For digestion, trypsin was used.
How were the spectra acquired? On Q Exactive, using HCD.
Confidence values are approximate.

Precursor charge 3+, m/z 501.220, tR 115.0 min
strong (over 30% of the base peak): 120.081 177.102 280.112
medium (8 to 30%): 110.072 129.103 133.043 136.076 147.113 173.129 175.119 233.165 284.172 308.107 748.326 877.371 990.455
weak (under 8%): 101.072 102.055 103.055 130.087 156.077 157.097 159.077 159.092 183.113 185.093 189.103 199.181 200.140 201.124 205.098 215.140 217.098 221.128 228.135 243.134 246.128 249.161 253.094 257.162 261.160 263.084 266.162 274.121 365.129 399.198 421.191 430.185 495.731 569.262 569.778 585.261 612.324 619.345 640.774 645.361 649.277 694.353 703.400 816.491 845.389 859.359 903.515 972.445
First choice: GFC(+57.02)FLEYE(+57.02)DHK
Est. probability: 90%
Mods: carbamidomethylation on C3 and carbamidomethylation on E8 | Molecular formula: C68H92N16O21S | Monoisotopic mass: 1500.6344 Da | Explained intensity: 79% | Observed mass: 1500.638 Da
Peak labels:
m/z 147.11: y1
m/z 284.17: y2
m/z 399.20: y3
m/z 585.26: y4
m/z 748.33: y5
m/z 877.37: y6
m/z 990.46: y7
m/z 495.73: y7 2+
m/z 569.26: y8 2+
m/z 649.28: y9 2+
m/z 205.10: b2
m/z 365.13: b3
m/z 129.10: y1-H2O
m/z 130.09: y1-NH3
m/z 266.16: y2-H2O
m/z 859.36: y6-H2O
m/z 430.19: y6-H2O 2+
m/z 972.45: y7-H2O
m/z 640.77: y9-NH3 2+
m/z 177.10: a2
m/z 215.14: int. LE-CO
m/z 233.17: int. FL-CO
m/z 243.13: int. LE
m/z 253.09: int. DH
m/z 261.16: int. FL
m/z 280.11: int. FC(+57.02)-CO
m/z 308.11: int. FC(+57.02)
m/z 421.19: int. C(+57.02)FL
m/z 102.06: E immonium
m/z 110.07: H immonium
m/z 120.08: F immonium
m/z 133.04: C(cam) immonium
m/z 136.08: Y immonium